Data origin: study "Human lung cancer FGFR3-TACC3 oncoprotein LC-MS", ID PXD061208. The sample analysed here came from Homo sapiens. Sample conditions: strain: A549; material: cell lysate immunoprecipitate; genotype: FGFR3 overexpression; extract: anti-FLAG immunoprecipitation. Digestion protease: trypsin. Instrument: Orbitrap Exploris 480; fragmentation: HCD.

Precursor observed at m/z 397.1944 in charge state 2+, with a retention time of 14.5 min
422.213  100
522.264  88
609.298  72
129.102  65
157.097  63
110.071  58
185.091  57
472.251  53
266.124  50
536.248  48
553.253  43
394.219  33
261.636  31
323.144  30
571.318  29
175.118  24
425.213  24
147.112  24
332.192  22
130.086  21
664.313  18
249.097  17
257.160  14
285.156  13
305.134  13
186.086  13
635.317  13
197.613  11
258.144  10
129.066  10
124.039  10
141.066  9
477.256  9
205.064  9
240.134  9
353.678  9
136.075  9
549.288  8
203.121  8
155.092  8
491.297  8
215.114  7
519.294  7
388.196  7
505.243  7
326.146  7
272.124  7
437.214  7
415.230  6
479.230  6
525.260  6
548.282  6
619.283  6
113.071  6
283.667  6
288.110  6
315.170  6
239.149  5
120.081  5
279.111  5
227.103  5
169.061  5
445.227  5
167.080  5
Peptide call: SPSPYSR (0.95)
Modified residues: none; Elemental formula: C34H52N10O12; Theoretical neutral mass: 792.3766 Da; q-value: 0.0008; Measured neutral mass: 792.374 Da
Assignments:
immonium Y: 136.075
a2: 157.097
b2-H2O: 167.080
y1: 175.118
b2: 185.091
y4²⁺: 261.636
b3: 272.124
y6²⁺: 353.678
y3: 425.213
y4-NH3: 505.243
y4: 522.264
y5: 609.298